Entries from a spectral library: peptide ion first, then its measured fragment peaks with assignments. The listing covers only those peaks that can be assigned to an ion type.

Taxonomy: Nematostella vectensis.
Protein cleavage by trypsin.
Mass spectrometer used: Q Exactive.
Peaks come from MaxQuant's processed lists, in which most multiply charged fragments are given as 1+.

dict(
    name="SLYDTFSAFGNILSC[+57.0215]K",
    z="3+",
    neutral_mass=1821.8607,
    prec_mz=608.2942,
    MZ=[129.102, 130.086, 136.076, 147.112, 173.129, 177.102, 189.087, 201.123, 205.097, 217.082, 279.097, 307.143, 380.145, 394.175, 489.249, 507.260, 580.262, 620.340, 734.391, 774.383, 791.407, 938.477, 1009.510, 1096.543],
    rel=[29.7, 6.5, 22.8, 8.6, 100.0, 7.7, 6.1, 26.9, 5.4, 6.5, 7.6, 18.8, 8.2, 45.2, 6.0, 49.3, 6.4, 16.0, 10.4, 5.3, 43.3, 22.4, 9.9, 7.9],
    ion=["y1-H2O", "y1-NH3", "immonium Y", "y1", "a2", "int FG-CO", "int DT-CO", "b2", "int FG", "int DT", "int YD", "y2", "int YDT", "y3", "y4-H2O", "y4", "b5", "y5", "y6", "y7-NH3", "y7", "y8", "y9", "y10"]
)
Chance of being right: 0.99

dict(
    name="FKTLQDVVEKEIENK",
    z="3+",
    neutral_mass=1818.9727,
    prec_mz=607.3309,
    MZ=[129.102, 147.113, 261.156, 276.171, 632.331, 733.387, 760.418, 889.463, 988.529, 1087.598, 1202.629, 1313.669, 1330.679, 1443.771, 1526.801, 1544.815],
    rel=[100.0, 10.3, 17.9, 15.2, 8.4, 7.0, 6.6, 9.2, 16.4, 9.4, 11.5, 13.5, 12.8, 13.0, 9.4, 46.8],
    ion=["y1-H2O", "y1", "y2", "b2", "y5", "b6", "y6", "y7", "y8", "y9", "y10", "y11-NH3", "y11", "y12", "y13-H2O", "y13"]
)
Chance of being right: 0.99

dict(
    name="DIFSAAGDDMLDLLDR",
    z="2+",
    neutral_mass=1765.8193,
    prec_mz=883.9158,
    MZ=[175.119, 201.123, 217.097, 229.118, 235.108, 288.135, 306.147, 376.188, 445.209, 463.222, 516.247, 516.315, 631.344, 744.424, 875.473, 990.489, 1162.542, 1233.586, 1304.612, 1391.650],
    rel=[42.0, 61.8, 21.0, 39.8, 6.4, 19.0, 4.4, 8.6, 20.6, 4.6, 7.2, 33.0, 28.0, 6.8, 23.3, 17.6, 100.0, 72.2, 23.9, 37.2],
    ion=["y1", "a2", "int FS-H2O", "b2", "int FS", "int FSA-H2O", "int FSA", "b3", "b4-H2O", "b4", "b5-H2O", "y4", "y5", "y6", "y7", "y8", "y10", "y11", "y12", "y13"]
)
Chance of being right: 0.99

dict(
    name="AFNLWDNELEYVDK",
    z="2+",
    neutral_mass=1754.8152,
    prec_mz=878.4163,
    MZ=[129.102, 130.087, 136.075, 147.113, 159.092, 191.118, 200.139, 219.114, 228.134, 262.141, 333.156, 361.210, 418.244, 446.242, 524.271, 766.401, 1009.489, 1310.598, 1423.687],
    rel=[27.4, 11.1, 19.4, 27.7, 38.8, 50.7, 35.6, 38.8, 20.9, 32.5, 100.0, 11.1, 11.2, 12.6, 36.9, 20.6, 12.2, 96.2, 8.4],
    ion=["y1-H2O", "y1-NH3", "immonium Y", "y1", "immonium W", "a2", "int NL-CO", "b2", "int NL", "y2", "b3", "y3", "a4", "b4", "y4", "y6", "y8", "y10", "y11"]
)
Chance of being right: 0.99